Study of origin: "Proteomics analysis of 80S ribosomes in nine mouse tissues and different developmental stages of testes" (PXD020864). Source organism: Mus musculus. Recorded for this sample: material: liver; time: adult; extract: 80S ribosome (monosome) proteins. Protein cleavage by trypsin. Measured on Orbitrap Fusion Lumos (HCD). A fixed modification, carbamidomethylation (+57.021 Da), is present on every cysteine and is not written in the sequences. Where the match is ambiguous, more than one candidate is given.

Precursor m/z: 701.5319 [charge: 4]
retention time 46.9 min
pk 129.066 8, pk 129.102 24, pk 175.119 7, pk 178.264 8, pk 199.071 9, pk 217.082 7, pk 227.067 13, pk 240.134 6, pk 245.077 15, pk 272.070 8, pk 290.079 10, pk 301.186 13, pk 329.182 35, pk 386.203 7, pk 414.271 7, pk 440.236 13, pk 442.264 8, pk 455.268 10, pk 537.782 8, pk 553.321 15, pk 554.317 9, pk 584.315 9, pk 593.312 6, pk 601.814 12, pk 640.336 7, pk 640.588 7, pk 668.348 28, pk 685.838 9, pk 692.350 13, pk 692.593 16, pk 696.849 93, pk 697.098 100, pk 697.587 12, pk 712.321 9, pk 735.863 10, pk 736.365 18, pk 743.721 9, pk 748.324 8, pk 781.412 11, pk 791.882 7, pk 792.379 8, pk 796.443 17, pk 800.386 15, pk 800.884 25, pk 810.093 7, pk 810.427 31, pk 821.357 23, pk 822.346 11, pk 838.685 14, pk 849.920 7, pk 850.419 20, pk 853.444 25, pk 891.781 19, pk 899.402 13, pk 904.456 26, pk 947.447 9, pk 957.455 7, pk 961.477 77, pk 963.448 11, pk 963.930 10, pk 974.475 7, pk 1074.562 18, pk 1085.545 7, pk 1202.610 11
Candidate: ECPSDECGAGVFMGSHFDRHYCGK [60%]
Neutral mass: 2802.098 Da
Peak identities: y1-H2O (129.10), y13^2 (821.36), y22^3 (838.69), y15^2 (899.40), b2 (290.08), b2-H2O (272.07)
Probable second peptide in the scan: EDESIRPFKVETSDEEIKDLHQR/4 at m/z 700.85, with y1 (175.12), b2 (245.08), y3 (440.24), y4 (553.32), y5 (668.35), y6 (796.44)